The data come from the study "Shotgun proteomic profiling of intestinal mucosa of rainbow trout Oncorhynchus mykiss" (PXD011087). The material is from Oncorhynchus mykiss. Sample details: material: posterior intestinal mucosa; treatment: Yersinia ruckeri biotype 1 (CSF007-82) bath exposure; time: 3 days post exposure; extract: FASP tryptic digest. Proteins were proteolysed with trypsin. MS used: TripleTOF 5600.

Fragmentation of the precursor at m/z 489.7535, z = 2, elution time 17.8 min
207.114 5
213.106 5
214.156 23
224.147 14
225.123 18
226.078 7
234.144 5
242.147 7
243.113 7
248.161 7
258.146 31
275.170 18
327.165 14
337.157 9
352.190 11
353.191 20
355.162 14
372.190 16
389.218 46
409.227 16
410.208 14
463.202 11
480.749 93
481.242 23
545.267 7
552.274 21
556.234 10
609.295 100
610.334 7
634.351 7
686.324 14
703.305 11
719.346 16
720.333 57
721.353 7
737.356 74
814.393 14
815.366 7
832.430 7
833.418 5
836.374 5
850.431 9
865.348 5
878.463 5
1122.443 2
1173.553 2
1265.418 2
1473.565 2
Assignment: QLQGYNQK (99%)
Chemical formula: C42H67N13O14; Calculated monoisotopic mass: 977.4930 Da; Precursor mass error: -0.6 ppm; Explained intensity: 74%; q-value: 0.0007; Observed mass: 977.492 Da; Stretches of unproven order: Q7-K8
Assigned peaks: 214.156 is a2, 225.123 is b2-NH3, 242.147 is b2, 258.146 is y2-NH3, 275.170 is y2, 352.190 is b3-H2O, 372.190 is y3-NH3, 389.218 is y3, 409.227 is b4-H2O, 410.208 is b4-NH3, 480.749 is p-H2O²⁺, 481.242 is p-NH3²⁺, 552.274 is y4, 609.295 is y5, 686.324 is b6-H2O, 720.333 is y6-NH3, 737.356 is y6, 814.393 is b7-H2O, 815.366 is b7-NH3, 833.418 is y7-NH3, 850.431 is y7